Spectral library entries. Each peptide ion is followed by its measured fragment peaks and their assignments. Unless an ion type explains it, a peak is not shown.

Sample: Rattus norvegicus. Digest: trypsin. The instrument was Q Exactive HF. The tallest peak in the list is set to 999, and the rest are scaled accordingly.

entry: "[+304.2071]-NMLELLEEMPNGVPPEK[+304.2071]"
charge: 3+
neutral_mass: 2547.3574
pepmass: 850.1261
ions:
  199.108: 37  # int(PE-CO)
  212.103: 43  # int(PN)
  227.103: 97  # int(PE)
  243.134: 27  # int(LE)
  259.092: 31  # int(EE)
  269.125: 119  # int(PNG)
  305.214: 30  # tag ion
  368.193: 28  # int(PNGV)
  451.320: 119  # y1
  550.298: 34  # b2
  580.363: 43  # y2
  663.382: 74  # b3
  677.415: 223  # y3
  774.469: 999  # y4
  792.424: 296  # b4
  905.511: 371  # b5
  1018.593: 173  # b6
  1141.655: 30  # y8
  1147.636: 118  # b7
  1276.679: 200  # b8
  1407.719: 86  # b9
  1675.834: 24  # b12
Conf.: very strong, 99%

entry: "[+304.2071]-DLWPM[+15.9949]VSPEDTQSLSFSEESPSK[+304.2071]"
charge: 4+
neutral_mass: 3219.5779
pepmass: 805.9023
ions:
  120.081: 150  # Imm-F
  159.092: 79  # Imm-W
  217.082: 63  # int(DT)
  245.095: 193  # int(PM[+15.9949])
  342.129: 74  # int(PED)
  344.164: 60  # int(PM[+15.9949]V)
  346.124: 36  # int(EDT)
  420.241: 127  # b1
  431.196: 99  # int(PM[+15.9949]VS)
  443.177: 40  # int(PEDT)
  451.320: 227  # y1
  533.326: 305  # b2
  538.352: 202  # y2
  571.236: 57  # int(PEDTQ)
  635.405: 806  # y3
  658.267: 57  # int(PEDTQS)
  691.411: 191  # a3
  719.405: 999  # b3
  722.437: 273  # y4
  816.458: 63  # b4
  851.479: 62  # y5
  899.495: 48  # b5-CH4SO
  963.493: 127  # b5
  980.522: 39  # y6
  1062.560: 85  # b6
  1067.552: 57  # y7
  1149.594: 136  # b7
Conf.: very strong, 99%